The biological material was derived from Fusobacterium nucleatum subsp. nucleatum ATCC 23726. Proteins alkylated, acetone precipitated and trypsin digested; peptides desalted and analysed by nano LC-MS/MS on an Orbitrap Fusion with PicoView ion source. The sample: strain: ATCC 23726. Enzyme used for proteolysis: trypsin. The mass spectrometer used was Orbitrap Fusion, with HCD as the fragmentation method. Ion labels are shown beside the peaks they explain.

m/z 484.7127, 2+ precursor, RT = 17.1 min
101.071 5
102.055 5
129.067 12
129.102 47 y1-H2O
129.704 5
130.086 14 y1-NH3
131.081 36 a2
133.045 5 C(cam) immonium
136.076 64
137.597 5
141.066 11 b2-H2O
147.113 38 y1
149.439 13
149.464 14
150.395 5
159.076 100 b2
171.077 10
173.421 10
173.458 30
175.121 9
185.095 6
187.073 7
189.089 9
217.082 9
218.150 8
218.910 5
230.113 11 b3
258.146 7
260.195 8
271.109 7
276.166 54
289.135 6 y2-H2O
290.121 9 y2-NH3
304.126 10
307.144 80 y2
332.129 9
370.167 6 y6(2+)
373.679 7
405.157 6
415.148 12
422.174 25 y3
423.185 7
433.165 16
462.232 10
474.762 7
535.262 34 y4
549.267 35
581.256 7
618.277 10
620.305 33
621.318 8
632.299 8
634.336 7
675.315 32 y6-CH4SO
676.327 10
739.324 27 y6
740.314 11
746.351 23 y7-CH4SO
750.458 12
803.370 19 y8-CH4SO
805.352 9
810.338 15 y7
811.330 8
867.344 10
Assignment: TGAGM(ox)LDC(cam)K
Conf.: 0.99
PTMs: oxidation on M5 and carbamidomethylation on C8; Calculated monoisotopic mass: 967.4103 Da; Matched intensity: 49%; Source protein: Elongation factor Ts (tsf, Q8R600); Residues: 16-24; Neutral mass: 967.411 Da